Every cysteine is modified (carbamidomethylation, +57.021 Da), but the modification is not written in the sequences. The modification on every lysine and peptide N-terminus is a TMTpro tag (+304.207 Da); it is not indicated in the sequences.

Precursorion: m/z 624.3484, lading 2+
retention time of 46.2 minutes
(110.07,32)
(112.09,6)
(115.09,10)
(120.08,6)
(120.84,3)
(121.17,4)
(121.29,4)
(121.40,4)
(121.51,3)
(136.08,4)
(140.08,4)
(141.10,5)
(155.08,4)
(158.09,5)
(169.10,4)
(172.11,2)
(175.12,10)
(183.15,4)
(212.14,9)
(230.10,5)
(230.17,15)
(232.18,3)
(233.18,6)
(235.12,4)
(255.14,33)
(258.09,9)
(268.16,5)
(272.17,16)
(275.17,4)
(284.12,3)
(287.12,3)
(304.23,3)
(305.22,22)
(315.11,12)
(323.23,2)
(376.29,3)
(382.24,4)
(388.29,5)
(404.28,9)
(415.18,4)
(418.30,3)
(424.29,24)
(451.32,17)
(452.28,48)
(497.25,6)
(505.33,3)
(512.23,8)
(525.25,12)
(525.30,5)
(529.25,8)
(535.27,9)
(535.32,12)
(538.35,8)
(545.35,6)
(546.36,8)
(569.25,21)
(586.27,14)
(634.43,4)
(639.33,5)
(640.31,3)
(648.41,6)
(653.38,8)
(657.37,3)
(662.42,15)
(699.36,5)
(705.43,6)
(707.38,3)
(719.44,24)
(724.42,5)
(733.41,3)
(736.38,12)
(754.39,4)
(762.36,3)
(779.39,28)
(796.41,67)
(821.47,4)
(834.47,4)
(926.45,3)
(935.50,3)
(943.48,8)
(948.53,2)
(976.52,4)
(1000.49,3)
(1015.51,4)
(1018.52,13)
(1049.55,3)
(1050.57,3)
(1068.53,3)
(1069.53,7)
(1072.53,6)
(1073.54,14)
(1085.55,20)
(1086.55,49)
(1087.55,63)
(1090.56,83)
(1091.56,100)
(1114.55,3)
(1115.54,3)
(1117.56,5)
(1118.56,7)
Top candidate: FPLGPCPR, probability 0.99
PTMs: only the fixed ones
Precursor error: +0.4 ppm
Intensity explained: 36%
Taxon: Homo sapiens
Neutral mass: 1246.682 Da
Residues the ladder does not order: P5-C6
Peak identities:
  796.41 y7
  452.28 b1
  255.14 y2-NH3
  779.39 y7-NH3
  424.29 a1
  719.44 b4
  305.22 tag ion
  569.25 y5-NH3
  272.17 y2
  662.42 b3
  586.27 y5
  315.11 int(GPC)
  525.25 int(PLGPC)
  175.12 y1
  529.25 y4
  512.23 y4-NH3
  120.08 imm(F)
  112.09 imm(R-NH3)
  268.16 int(PLG)
  158.09 y1-NH3
  699.36 y6
  976.52 b6
  634.43 a3
  415.18 y3-NH3
  948.53 a6

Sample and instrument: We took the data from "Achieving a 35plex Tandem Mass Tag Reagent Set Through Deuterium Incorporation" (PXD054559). Species: Homo sapiens. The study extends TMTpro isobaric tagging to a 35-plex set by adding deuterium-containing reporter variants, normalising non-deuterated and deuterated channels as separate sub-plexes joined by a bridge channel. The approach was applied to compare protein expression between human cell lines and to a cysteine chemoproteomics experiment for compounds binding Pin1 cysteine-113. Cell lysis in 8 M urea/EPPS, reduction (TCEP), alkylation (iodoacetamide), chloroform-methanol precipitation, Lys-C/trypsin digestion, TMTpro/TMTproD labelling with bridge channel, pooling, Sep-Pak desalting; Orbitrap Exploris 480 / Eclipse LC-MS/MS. Sample conditions: material: cells. The digestion used trypsin. Fragmentation was carried out by HCD.